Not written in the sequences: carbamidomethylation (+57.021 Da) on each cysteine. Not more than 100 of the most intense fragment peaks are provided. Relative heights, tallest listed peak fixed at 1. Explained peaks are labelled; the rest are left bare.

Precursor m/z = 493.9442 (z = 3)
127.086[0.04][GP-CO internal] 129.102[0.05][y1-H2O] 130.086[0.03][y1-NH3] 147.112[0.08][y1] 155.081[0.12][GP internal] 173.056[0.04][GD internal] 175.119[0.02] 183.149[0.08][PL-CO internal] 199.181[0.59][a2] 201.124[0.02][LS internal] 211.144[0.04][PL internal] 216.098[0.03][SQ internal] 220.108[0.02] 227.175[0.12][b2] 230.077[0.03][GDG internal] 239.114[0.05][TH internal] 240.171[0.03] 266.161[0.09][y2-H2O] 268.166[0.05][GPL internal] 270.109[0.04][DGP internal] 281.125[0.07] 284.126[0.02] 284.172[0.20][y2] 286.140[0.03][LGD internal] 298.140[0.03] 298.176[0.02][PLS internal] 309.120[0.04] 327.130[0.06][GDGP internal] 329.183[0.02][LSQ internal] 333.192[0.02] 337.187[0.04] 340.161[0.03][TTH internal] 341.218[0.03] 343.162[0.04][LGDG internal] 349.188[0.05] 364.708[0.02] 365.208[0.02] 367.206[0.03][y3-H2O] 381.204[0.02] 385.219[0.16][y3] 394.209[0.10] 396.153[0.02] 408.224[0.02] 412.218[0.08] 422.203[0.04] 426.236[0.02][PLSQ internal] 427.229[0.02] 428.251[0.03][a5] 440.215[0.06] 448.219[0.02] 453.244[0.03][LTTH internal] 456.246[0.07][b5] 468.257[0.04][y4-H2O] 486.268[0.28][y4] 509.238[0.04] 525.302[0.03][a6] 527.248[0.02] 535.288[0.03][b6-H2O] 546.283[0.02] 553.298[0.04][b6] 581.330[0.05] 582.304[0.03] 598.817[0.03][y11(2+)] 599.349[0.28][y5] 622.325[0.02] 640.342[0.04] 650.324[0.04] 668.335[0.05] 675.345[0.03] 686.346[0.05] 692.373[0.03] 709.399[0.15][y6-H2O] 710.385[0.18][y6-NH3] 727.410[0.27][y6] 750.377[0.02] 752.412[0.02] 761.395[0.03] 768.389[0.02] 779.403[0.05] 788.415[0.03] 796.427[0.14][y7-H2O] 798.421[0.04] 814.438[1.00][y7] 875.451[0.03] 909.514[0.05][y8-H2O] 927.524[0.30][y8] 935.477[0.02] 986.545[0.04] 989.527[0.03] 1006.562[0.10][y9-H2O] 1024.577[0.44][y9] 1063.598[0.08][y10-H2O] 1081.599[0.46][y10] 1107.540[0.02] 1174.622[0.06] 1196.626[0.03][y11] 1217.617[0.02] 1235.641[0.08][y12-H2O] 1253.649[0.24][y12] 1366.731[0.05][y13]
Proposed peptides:
1. LLGDGPLSQLTTHK (near certain, 99%)
Molecular formula: C65H110N18O21 | Calculated monoisotopic mass: 1478.8093 Da | Precursor error: +1.0 ppm | Explained intensity: 80% | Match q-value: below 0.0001 | Precursor neutral mass: 1478.811 Da | Order taken from the database: none

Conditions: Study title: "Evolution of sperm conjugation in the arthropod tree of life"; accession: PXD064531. The sample: organism: Cuerna striata; material: spermatostyles (pooled from several males); extract: SDS-PAGE gel slice, in-gel tryptic digest; fraction: gel slice 3. Proteolysis was carried out with trypsin. Recorded on Orbitrap Fusion Lumos.